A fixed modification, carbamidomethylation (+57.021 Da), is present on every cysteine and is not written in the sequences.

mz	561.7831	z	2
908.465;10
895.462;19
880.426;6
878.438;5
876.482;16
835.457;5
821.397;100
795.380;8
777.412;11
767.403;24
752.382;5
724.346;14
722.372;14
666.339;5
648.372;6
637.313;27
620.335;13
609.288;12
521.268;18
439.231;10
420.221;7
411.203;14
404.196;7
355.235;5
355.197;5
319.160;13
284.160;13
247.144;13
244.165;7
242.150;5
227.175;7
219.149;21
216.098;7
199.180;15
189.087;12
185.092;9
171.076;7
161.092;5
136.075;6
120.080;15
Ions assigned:
y7 821.397
y5 637.313
immonium F 120.080
y6 724.346
y7^2 411.203
b3-H2O 284.160
y5^2 319.160
b2 189.087
int(PS) 185.092
b2-H2O 171.076
a2 161.092
Match: TSLPSPMFSR
Estimated confidence: 90%
PTMs: none
Elemental formula: C49H79N13O15S
Bonds covered: 4 of 9
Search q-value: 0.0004

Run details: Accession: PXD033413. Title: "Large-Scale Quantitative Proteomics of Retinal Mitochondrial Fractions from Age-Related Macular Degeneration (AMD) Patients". Origin (species): Homo sapiens. Sample conditions: material: retinal pigment epithelium, organelle-enriched fraction; clinical group: early AMD (Minnesota Grading System stage 2). The enzyme used for digestion was trypsin. Measurements were performed with Orbitrap Fusion Lumos as the instrument.